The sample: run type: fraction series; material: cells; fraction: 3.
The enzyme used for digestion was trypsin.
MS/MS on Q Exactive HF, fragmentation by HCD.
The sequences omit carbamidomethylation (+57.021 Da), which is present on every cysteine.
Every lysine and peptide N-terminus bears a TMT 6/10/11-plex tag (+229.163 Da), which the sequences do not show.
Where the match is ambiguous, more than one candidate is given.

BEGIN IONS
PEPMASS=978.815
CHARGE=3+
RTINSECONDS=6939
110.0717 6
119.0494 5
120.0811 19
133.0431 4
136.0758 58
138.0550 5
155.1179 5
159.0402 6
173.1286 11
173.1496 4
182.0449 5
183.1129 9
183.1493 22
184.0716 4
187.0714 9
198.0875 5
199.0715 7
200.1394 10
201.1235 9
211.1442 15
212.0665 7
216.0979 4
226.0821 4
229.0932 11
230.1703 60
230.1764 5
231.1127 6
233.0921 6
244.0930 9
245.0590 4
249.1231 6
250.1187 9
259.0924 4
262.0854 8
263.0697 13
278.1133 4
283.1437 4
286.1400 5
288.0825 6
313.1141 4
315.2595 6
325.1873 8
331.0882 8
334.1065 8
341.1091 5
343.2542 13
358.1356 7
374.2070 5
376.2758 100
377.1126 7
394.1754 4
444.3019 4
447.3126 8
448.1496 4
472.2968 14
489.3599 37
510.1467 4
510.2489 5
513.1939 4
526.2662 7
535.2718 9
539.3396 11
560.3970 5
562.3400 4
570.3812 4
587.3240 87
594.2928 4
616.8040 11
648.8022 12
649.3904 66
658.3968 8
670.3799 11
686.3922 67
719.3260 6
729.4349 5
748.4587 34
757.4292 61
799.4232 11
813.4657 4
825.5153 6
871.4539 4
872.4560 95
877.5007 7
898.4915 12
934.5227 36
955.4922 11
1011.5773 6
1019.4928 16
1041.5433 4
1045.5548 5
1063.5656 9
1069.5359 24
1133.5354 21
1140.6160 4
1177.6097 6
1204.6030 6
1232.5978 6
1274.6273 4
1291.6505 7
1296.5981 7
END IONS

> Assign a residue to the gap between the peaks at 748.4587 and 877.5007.
It works out to 129.0420, which fits glutamate (E) (residue mass 129.0426).

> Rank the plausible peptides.
LEDVADM[Oxidation]NYFTVNNEGEVCIK - high

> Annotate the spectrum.
376.2758 y1 | 872.4560 b6 | 587.3240 b3 | 686.3922 b4 | 649.3904 y3 | 757.4292 b5 | 230.1703 cleaved tag | 136.0758 imm Y | 489.3599 y2 | 934.5227 y6 | 748.4587 y4 | 1069.5359 b8-CH4SO | 1133.5354 b8 | 120.0811 imm F | 1019.4928 b7 | 472.2968 b2 | 263.0697 int DM[Oxidation] | 343.2542 b1 | 173.1286 int TV-CO | 955.4922 b7-CH4SO | 229.0932 int NN | 187.0714 int AD | 183.1129 int TV-H2O | 244.0930 int NE | 1063.5656 y7 | 201.1235 int TV | 250.1187 int NY-CO | 262.0854 int M[Oxidation]N | 334.1065 int ADM[Oxidation] | 658.3968 a4 | 377.1126 int DM[Oxidation]N | 1291.6505 y9 | 877.5007 y5 | 358.1356 int NNE | 1296.5981 b9 | 315.2595 a1 | 1177.6097 y8 | 231.1127 int FT-H2O | 249.1231 int FT | 1232.5978 b9-CH4SO | 729.4349 a5 | 1045.5548 y7-H2O | 286.1400 int DVA | 133.0431 imm C(cam) | 1274.6273 y9-NH3 | 444.3019 a2 | 278.1133 int NY | 216.0979 int NE-CO | 448.1496 int ADM[Oxidation]N | 226.0821 int NE-H2O

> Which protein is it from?
Long-chain-fatty-acid--CoA ligase 5 (ACSL5, Q9ULC5), residues 476 to 496.

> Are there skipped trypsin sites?
No site was missed.